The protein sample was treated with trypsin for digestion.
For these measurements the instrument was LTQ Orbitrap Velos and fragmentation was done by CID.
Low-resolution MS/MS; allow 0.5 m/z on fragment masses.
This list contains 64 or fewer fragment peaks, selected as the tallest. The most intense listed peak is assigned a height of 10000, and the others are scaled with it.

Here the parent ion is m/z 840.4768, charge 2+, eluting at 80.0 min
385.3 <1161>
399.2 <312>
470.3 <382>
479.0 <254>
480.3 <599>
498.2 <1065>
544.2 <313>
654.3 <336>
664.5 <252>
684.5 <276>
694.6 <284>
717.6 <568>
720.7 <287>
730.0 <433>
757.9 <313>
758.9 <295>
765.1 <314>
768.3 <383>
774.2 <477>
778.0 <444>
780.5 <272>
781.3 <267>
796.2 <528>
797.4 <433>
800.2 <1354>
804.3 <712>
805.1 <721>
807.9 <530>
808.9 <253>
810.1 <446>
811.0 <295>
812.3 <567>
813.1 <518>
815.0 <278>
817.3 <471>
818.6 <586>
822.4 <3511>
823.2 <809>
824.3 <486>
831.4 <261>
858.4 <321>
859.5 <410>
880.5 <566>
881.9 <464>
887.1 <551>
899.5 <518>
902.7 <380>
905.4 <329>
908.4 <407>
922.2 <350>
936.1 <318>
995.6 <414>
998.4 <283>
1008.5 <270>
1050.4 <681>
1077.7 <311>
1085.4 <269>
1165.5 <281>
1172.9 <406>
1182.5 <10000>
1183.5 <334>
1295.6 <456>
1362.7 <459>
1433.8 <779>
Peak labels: 544.2 = y5 | 800.2 = y7 | 899.5 = y8 | 1182.5 = y10 | 1295.6 = y11 | 385.3 = b4 | 498.2 = b5 | 880.5 = b8 | 1008.5 = b9 | 1362.7 = b12 | 1433.8 = b13 | 654.3 = y6-H2O | 1165.5 = y10-NH3 | 480.3 = b5-H2O | 470.3 = a5 | 1183.5 = y10 isotope
Likeliest peptide: VTALIPWVQQILANN
Probability: 99%
Mods: none
Error: -0.9 ppm
Explained intensity: 45%
Cleavages seen: 8 of 14
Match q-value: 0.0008
Neutral mass: 1678.939 Da
Residues whose order the peaks leave open: V1-L4, P6-W7